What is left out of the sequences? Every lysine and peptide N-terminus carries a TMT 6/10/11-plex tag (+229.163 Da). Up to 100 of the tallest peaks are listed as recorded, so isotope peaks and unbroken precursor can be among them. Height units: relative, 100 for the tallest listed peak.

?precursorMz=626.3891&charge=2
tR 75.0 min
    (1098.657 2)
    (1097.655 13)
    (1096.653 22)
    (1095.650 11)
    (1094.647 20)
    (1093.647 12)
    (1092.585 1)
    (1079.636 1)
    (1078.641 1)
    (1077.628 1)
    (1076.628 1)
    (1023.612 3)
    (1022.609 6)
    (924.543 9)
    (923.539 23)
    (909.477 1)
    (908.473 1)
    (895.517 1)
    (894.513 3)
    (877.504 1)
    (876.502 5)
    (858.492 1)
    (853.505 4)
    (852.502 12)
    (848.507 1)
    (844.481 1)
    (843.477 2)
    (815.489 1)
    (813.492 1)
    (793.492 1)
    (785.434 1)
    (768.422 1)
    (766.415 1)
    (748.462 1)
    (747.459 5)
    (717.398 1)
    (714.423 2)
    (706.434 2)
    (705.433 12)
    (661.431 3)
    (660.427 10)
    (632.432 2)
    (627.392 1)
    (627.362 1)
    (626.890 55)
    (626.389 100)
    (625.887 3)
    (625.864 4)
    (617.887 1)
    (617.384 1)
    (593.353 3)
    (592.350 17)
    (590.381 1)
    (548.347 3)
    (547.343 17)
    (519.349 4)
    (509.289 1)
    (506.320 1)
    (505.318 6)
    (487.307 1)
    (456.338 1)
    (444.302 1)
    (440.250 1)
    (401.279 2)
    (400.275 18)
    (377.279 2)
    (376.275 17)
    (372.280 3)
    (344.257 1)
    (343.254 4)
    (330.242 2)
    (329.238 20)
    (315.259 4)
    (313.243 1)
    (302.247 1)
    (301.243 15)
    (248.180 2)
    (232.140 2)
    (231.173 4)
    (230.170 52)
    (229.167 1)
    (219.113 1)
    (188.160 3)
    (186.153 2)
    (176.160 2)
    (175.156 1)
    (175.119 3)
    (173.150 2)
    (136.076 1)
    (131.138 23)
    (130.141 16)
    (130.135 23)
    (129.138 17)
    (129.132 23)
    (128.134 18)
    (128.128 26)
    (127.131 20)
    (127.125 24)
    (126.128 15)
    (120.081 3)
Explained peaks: y1 +K (376.275), y2 +E (505.318), y3 +S (592.350), y4 +L (705.433), y5 +F (852.502), y6 +A (923.539), b1 +V (329.238), b2 +A (400.275), b3 +F (547.343), b4 +L (660.427), b5 +S (747.459), b6 +E (876.502), y2-H2O (487.307), b6-H2O (858.492), a1 (301.243), a2 (372.280), a3 (519.349), a4 (632.432), a6 (848.507), parent-H2O++ (617.384), parent++ (626.389), internal-AF (219.113), F immonium (120.081), cleaved tag (230.170), reporter ion (126.128), reporter ion (127.125), reporter ion (127.131), reporter ion (128.128), reporter ion (128.134), reporter ion (129.132), reporter ion (129.138), reporter ion (130.135), reporter ion (130.141), reporter ion (131.138), cleaved tag 13C (231.173), a1 13C (302.247), b1 13C (330.242), y1 13C (377.279), b2 13C (401.279), y2 13C (506.320), b3 13C (548.347), y3 13C (593.353), parent-H2O++ 13C (617.887), parent++ 13C (626.890), parent++ 13C2 (627.392), b4 13C (661.431), y4 13C (706.434), b5 13C (748.462), y5 13C (853.505), b6 13C (877.504), y6 13C (924.543)
Top candidate: VAFLSEK
Match confidence: 0.99
Alternatives: none in contention
Chemical formula: C53[13C]8H100N10[15N]2O15
Calculated monoisotopic mass: 1250.7640 Da
Mass error: -0.3 ppm
Intensity explained: 80%
Backbone bonds with an ion: 6 of 6
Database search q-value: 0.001
Organism: Drosophila melanogaster

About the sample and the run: The origin of the sample is Drosophila melanogaster. Conditions of this sample: run type: fraction series; strain: w1118; material: thorax (skeletal muscle), male; mixed conditions: age 1 week and 8 weeks; fraction: 7. Cleavage enzyme: trypsin. Setup: Orbitrap Fusion, HCD.